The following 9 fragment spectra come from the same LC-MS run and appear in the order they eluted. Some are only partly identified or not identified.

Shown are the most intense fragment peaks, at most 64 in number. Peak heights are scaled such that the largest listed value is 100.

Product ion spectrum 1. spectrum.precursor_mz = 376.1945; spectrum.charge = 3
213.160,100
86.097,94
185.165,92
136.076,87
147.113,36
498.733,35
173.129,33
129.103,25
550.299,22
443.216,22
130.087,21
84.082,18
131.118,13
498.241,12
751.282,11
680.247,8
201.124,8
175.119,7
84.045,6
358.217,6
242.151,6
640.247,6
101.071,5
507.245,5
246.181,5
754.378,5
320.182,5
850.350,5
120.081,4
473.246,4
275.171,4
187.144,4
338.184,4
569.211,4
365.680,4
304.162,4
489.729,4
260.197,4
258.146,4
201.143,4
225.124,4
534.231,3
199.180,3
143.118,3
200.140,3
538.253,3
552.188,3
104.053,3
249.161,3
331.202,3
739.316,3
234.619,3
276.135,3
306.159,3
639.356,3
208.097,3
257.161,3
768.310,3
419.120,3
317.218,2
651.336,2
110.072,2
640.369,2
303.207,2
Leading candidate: LQMDH[Carbamidomethyl]QAVK
How sure: favoured
Could also be: nothing close
Fragment annotation: [(84.045, "imm. Q-NH3"), (84.082, "imm. K-NH3"), (86.097, "imm. L/I"), (101.071, "imm. Q"), (104.053, "imm. M"), (110.072, "imm. H"), (129.103, "y1-H2O+"), (130.087, "y1-NH3+"), (147.113, "y1+"), (225.124, "b2-NH3+"), (242.151, "b2+"), (246.181, "y2+"), (317.218, "y3+"), (320.182, "y5++"), (443.216, "y7++"), (498.241, "y8-H2O++"), (498.733, "y8-NH3++"), (507.245, "y8++"), (569.211, "int. QMDH[Carbamidomethyl]"), (639.356, "y5+"), (754.378, "y6+")]

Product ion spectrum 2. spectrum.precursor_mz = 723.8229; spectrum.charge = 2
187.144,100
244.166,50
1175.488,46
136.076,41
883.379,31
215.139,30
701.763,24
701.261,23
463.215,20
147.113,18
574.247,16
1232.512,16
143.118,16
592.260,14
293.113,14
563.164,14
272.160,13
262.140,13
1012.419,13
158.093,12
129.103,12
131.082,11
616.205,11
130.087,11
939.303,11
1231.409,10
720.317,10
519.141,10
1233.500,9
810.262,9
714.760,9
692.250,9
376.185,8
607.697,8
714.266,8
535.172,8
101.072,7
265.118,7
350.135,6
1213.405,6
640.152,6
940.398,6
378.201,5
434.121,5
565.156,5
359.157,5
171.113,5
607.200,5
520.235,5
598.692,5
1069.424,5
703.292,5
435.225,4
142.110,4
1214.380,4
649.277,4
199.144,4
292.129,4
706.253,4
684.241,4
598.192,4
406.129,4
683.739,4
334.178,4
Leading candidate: unknown

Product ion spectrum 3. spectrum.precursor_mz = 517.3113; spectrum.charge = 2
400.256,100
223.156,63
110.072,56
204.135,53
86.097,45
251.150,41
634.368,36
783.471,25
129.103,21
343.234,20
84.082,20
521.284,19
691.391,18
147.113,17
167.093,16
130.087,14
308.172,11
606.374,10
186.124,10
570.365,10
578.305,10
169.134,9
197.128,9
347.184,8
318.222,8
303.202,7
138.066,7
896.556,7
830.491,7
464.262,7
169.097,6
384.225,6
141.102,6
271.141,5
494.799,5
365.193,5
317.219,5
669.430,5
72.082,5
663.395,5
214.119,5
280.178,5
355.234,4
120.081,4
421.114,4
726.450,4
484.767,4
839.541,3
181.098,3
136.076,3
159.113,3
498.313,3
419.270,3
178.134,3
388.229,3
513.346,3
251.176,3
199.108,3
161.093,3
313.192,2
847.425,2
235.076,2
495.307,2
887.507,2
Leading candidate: no reliable match

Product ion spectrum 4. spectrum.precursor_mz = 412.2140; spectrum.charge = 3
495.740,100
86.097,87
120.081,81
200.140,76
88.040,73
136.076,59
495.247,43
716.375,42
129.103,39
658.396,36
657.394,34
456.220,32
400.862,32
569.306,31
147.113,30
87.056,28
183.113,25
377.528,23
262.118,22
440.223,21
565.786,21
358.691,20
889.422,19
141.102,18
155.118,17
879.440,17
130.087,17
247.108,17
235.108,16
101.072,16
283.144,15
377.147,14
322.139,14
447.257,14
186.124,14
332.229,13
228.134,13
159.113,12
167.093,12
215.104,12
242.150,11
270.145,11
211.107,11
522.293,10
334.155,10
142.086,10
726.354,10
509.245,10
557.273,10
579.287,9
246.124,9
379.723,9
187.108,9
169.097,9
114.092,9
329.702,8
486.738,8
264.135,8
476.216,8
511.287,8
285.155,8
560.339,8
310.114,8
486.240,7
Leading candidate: NLQYFIH[Carbamidomethyl]DK
How sure: uncertain
Could also be: NLQYFIHD[Carbamidomethyl]K [outside chance]
These differ only in where the modification sits.
Fragment annotation for the first candidate: [(86.097, "imm. L/I"), (87.056, "a1+"), (88.040, "imm. D"), (101.072, "imm. Q"), (120.081, "imm. F"), (129.103, "y1-H2O+"), (130.087, "y1-NH3+"), (136.076, "imm. Y"), (147.113, "y1+"), (200.140, "a2+"), (211.107, "b2-NH3+"), (228.134, "b2+"), (242.150, "int. LQ"), (285.155, "y4++"), (310.114, "int. H[Carbamidomethyl]D"), (358.691, "y5++"), (440.223, "y6++"), (456.220, "y3+"), (495.247, "y7-H2O++"), (495.740, "y7-NH3++"), (569.306, "y4+"), (716.375, "y5+"), (879.440, "y6+")]

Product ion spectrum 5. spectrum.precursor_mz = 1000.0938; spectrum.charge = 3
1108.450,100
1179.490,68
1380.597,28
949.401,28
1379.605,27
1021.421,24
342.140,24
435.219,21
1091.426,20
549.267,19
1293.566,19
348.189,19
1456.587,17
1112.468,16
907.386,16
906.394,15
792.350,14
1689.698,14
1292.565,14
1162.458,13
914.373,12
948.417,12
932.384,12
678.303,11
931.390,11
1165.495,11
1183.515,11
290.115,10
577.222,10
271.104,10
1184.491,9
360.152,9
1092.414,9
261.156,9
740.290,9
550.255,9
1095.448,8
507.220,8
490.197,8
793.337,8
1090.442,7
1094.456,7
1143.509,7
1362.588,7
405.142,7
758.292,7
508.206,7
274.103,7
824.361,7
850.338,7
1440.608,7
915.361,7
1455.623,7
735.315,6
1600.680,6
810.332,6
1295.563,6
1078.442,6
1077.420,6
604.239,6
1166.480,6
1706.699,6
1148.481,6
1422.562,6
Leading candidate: NSSAFNNN[Deamidated]VYATDGYSLASDNNENSSNK
How sure: favoured
Could also be: NSSAFNN[Deamidated]NVYATDGYSLASDNNENSSNK [outside chance]; NSSAFN[Deamidated]NNVYATDGYSLASDNNENSSNK [outside chance]
These differ only in where the modification sits.
Fragment annotation for the first candidate: [(261.156, "y2+"), (271.104, "b3-H2O+"), (274.103, "int. TDG"), (342.140, "b4-H2O+"), (348.189, "y3+"), (360.152, "b4+"), (435.219, "y4+"), (490.197, "b5-NH3+"), (507.220, "b5+"), (549.267, "y5+"), (604.239, "b6-NH3+"), (678.303, "y6+"), (735.315, "b7+"), (792.350, "y7+"), (850.338, "b8+"), (906.394, "y8+"), (931.390, "b9-H2O+"), (932.384, "b9-NH3+"), (949.401, "b9+"), (1021.421, "y9+"), (1090.442, "y10-H2O+"), (1091.426, "y10-NH3+"), (1094.456, "b10-H2O+"), (1095.448, "b10-NH3+"), (1108.450, "y10+"), (1112.468, "b10+"), (1162.458, "y11-NH3+"), (1165.495, "b11-H2O+"), (1166.480, "b11-NH3+"), (1179.490, "y11+"), (1183.515, "b11+"), (1292.565, "y12+"), (1293.566, "y12+ isotope"), (1362.588, "y13-NH3+"), (1379.605, "y13+"), (1380.597, "y13+ isotope"), (1456.587, "b14+"), (1689.698, "b16-NH3+"), (1706.699, "b16+")]

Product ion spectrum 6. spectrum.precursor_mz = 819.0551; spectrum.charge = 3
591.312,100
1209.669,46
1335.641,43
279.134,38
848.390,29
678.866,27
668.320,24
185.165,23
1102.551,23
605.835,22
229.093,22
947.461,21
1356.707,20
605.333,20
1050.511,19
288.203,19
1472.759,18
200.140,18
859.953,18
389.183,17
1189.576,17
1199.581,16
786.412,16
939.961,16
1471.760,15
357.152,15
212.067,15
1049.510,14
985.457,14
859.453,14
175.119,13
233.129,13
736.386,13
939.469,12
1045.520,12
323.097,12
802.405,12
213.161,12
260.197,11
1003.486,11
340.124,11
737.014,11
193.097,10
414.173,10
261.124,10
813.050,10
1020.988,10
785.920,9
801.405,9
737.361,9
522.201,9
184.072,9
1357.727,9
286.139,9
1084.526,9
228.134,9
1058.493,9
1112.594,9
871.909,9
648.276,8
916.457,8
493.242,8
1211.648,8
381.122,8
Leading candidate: NNQGYC[Carbamidomethyl]FVDFPSSTHAANALLK isolated at M+1
How sure: secure
Could also be: nothing close
Formula: C108H160N30O34S; Share of listed intensity explained: 36%
Fragment annotation: [(212.067, "b2-NH3+"), (229.093, "b2+"), (260.197, "y2+"), (340.124, "b3-NH3+"), (357.152, "b3+"), (381.122, "int. GYC[Carbamidomethyl]"), (414.173, "b4+"), (522.201, "int. C[Carbamidomethyl]FVD"), (605.333, "y12++"), (605.835, "y12++ isotope"), (678.866, "y13++"), (736.386, "y14++"), (785.920, "y15++"), (813.050, "precursor-NH3+++"), (859.453, "y16++"), (859.953, "y16++ isotope"), (939.469, "y17++"), (1020.988, "y18++"), (1049.510, "y19++"), (1112.594, "y11+"), (1209.669, "y12+"), (1356.707, "y13+"), (1471.760, "y14+"), (1472.759, "y14+ isotope")]

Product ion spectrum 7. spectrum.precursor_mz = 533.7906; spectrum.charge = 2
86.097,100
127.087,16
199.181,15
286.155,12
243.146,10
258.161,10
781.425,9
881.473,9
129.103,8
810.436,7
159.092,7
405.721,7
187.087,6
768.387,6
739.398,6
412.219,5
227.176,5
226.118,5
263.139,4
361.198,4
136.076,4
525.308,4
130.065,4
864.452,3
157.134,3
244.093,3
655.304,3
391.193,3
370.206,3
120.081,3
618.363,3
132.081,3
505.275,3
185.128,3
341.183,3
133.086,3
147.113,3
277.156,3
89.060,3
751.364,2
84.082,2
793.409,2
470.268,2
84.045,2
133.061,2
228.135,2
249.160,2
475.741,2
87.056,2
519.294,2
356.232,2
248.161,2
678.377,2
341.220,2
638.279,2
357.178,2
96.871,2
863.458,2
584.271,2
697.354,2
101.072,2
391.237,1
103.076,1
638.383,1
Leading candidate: VWYLNKPF
How sure: favoured
Could also be: nothing close
Fragment annotation: [(84.082, "imm. K-NH3"), (86.097, "imm. L/I"), (87.056, "imm. N"), (120.081, "imm. F"), (136.076, "imm. Y"), (159.092, "imm. W"), (228.135, "int. LN"), (243.146, "int. NK"), (249.160, "int. YL-CO"), (258.161, "a2+"), (263.139, "y2+"), (277.156, "int. YL"), (286.155, "b2+"), (356.232, "int. LNK"), (391.237, "y3+"), (475.741, "y7-NH3++"), (505.275, "y4+"), (519.294, "int. YLNK"), (618.363, "y5+"), (781.425, "y6+")]

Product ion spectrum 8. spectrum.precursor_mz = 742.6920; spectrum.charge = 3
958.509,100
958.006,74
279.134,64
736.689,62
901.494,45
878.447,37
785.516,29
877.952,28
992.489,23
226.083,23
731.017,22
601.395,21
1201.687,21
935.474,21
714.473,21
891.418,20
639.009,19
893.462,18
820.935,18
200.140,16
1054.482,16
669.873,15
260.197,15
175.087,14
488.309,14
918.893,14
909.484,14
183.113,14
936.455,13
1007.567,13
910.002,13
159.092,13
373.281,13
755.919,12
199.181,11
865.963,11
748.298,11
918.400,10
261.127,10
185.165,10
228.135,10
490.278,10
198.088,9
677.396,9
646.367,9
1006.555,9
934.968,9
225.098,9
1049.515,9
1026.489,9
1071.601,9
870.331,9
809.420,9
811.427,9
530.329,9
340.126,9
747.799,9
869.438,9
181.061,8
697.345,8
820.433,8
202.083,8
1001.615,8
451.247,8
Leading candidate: QNNN[Deamidated]DETAHSNSQALLDLLK
How sure: favoured
Could also be: QNN[Deamidated]NDETAHSNSQALLDLLK [outside chance]
These differ only in where the modification sits.
Fragment annotation for the first candidate: [(225.098, "b2-H2O+"), (226.083, "b2-NH3+"), (260.197, "y2+"), (340.126, "b3-NH3+"), (373.281, "y3+"), (488.309, "y4+"), (601.395, "y5+"), (669.873, "y12++"), (714.473, "y6+"), (736.689, "precursor-H2O+++"), (747.799, "b14-H2O++"), (748.298, "b14-NH3++"), (755.919, "y14++"), (785.516, "y7+"), (811.427, "y15-H2O++"), (820.433, "y15++"), (869.438, "y16-NH3++"), (870.331, "b8-H2O+"), (877.952, "y16++"), (878.447, "y16++ isotope"), (918.400, "b17-H2O++"), (918.893, "b17-NH3++"), (935.474, "y17++"), (992.489, "y18++"), (1049.515, "y19++"), (1201.687, "y11+")]

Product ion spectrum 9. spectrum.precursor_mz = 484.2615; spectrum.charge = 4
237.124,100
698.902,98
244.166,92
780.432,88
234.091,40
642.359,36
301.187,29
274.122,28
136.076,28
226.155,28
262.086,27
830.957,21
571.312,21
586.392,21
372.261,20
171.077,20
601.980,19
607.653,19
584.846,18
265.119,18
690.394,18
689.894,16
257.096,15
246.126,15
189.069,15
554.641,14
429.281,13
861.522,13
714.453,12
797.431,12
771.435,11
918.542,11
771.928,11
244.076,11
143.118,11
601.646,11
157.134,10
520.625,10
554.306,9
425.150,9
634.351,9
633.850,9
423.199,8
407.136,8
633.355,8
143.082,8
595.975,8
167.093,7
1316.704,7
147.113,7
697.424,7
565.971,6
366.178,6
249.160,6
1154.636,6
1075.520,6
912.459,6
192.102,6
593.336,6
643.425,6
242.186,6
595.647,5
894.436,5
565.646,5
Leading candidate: IC[Carbamidomethyl]TYIDH[Carbamidomethyl]LFQTIKPK
How sure: favoured
Could also be: nothing close
Fragment annotation: [(136.076, "imm. Y"), (147.113, "y1+"), (226.155, "y2-H2O+"), (234.091, "int. C[Carbamidomethyl]T-CO"), (237.124, "int. TY-CO"), (242.186, "int. IK"), (244.076, "int. C[Carbamidomethyl]T-H2O"), (244.166, "y2+"), (246.126, "a2+"), (262.086, "int. C[Carbamidomethyl]T"), (265.119, "int. TY"), (274.122, "b2+"), (372.261, "y3+"), (407.136, "int. C[Carbamidomethyl]TY-H2O"), (423.199, "int. IDH[Carbamidomethyl]"), (425.150, "int. C[Carbamidomethyl]TY"), (520.625, "y12+++"), (554.306, "y13+++"), (554.641, "y13+++ isotope"), (584.846, "y9++"), (586.392, "y5+"), (607.653, "y14+++"), (633.355, "y10-H2O++"), (633.850, "y10-NH3++"), (634.351, "y10-NH3++ isotope"), (642.359, "y10++"), (689.894, "y11-H2O++"), (690.394, "y11-NH3++"), (697.424, "y6-NH3+"), (698.902, "y11++"), (714.453, "y6+"), (771.435, "y12-H2O++"), (771.928, "y12-NH3++"), (780.432, "y12++"), (830.957, "y13++"), (861.522, "y7+")]

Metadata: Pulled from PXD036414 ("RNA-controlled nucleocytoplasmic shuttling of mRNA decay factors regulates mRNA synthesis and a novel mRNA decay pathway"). The sample was sourced from Saccharomyces cerevisiae. Sample conditions: treatment: anti-FLAG pull-down (bait Xrn1-FLAG); extract: SDS-PAGE in-gel tryptic digest. Protease: trypsin. Fragment spectra were generated by HCD and measured on Q Exactive.